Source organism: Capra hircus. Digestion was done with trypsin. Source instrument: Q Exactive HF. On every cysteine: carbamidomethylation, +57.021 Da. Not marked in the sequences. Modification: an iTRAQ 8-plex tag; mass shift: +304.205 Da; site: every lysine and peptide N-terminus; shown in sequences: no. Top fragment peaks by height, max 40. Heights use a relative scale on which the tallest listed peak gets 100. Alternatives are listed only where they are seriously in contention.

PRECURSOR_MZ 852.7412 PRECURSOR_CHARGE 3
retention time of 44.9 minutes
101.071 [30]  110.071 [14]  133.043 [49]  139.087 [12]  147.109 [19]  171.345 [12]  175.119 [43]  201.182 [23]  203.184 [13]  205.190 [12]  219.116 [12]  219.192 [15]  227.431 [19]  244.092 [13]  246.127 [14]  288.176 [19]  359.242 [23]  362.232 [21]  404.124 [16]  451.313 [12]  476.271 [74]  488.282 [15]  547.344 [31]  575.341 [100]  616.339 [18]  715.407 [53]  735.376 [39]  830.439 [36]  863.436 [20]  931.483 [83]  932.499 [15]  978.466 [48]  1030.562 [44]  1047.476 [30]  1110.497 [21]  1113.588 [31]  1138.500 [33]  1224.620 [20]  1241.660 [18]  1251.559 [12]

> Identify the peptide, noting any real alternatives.
#1 GNVCQDCIQM[+15.9949]VTDVQEALR - 99%

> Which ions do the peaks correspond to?
* 575.341 = b3
* 931.483 = y8
* 476.271 = b2
* 715.407 = y6
* 133.043 = immonium C(cam)
* 978.466 = b6
* 1030.562 = y9
* 175.119 = y1
* 735.376 = b4
* 830.439 = y7
* 1138.500 = b7
* 547.344 = a3
* 1113.588 = y10-CH4SO
* 101.071 = immonium Q
* 359.242 = y3
* 362.232 = b1
* 1110.497 = a7
* 863.436 = b5
* 616.339 = y5
* 404.124 = int CQD
* 488.282 = y4
* 244.092 = int QD
* 1251.559 = b8

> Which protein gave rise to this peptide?
Prosaposin (A0A8C2R3D0), residues 324 to 342; it is shared, with other genes numbering 4.

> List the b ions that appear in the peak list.
b1, b2, b3, b4, b5, b6, b7 and b8.